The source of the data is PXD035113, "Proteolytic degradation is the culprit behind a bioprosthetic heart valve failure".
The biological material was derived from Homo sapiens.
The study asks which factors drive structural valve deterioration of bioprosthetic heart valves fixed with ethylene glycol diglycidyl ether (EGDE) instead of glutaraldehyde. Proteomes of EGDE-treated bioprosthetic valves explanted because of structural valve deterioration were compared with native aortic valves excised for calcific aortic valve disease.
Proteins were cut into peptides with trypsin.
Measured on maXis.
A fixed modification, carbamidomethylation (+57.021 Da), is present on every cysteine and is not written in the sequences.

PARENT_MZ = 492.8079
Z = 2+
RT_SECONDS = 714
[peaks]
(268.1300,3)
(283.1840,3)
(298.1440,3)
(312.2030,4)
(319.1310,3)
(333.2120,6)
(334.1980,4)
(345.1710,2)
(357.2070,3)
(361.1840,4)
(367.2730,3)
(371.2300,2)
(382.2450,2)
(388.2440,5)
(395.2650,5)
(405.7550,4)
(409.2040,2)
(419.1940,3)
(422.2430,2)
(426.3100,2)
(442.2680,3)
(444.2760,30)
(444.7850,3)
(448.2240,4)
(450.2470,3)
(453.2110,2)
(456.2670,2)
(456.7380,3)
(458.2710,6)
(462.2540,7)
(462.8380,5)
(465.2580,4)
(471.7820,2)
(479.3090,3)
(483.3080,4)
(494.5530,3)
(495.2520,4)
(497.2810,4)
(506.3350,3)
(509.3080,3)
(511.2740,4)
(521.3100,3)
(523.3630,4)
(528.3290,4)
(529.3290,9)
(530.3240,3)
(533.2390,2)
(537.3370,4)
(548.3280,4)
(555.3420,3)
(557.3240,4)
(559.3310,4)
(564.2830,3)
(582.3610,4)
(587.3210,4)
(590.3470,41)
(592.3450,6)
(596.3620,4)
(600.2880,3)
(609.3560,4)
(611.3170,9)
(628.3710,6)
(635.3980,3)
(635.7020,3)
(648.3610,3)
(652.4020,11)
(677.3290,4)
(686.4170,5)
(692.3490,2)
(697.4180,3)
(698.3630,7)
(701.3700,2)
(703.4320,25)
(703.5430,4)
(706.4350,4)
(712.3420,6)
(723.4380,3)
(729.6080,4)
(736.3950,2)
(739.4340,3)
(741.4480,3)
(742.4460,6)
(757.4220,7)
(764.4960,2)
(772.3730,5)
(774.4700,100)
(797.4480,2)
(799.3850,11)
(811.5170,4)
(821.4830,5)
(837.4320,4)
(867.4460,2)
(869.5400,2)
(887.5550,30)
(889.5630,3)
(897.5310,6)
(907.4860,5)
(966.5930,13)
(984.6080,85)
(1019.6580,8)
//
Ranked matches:
#1 PLALKESVK (prob. 99%)
Chemical formula: C45H81N11O13
Calculated mass: 983.6015 Da
Protein match: Apolipoprotein B-100 (APOB, P04114)
Protein positions: 2821-2829
Termini: one end was not made by the enzyme
Peaks accounted for:
* 333.2120 = y3
* 371.2300 = internal LKE
* 395.2650 = b4
* 442.2680 = internal ALKE
* 444.2760 = y8^2+
* 462.2540 = y4
* 506.3350 = b5-17
* 523.3630 = b5
* 590.3470 = y5
* 652.4020 = b6
* 703.4320 = y6
* 739.4340 = b7
* 774.4700 = y7
* 821.4830 = b8-17
* 869.5400 = y8-18
* 887.5550 = y8
* 984.6080 = precursor